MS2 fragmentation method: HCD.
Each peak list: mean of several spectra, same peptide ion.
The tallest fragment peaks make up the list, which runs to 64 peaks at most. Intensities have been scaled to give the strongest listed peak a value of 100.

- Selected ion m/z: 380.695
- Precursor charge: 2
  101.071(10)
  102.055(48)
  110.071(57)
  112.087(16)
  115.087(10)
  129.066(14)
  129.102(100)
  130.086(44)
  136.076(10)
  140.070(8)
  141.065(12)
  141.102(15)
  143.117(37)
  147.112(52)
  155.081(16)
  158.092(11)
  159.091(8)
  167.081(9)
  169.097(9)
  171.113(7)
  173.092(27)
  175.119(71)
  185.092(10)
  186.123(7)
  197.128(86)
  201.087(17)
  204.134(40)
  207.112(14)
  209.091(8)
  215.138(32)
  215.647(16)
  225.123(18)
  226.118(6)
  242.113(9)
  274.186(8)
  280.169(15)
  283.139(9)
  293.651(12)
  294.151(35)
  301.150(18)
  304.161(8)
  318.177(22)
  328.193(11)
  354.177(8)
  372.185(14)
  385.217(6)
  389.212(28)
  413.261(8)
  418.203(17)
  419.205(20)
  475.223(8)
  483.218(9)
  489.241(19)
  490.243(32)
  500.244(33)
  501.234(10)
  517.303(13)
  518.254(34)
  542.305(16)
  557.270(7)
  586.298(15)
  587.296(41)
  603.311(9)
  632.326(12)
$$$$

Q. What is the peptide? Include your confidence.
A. {"ELEANGK": "almost certain, 99%"}

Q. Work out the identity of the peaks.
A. y1 147.112; y2 204.134; y3 318.177; y4 389.212; y5 518.254; y1-H2O 129.102; y1-NH3 130.086; y2-H2O 186.123; y3-NH3 301.150; y5-H2O 500.244; y5-NH3 501.234; b2-H2O 225.123; a1 102.055; a2 215.138

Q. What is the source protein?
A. DNA-directed RNA polymerase subunit beta' (rpoC, P0A8T7), residues 1291 to 1297.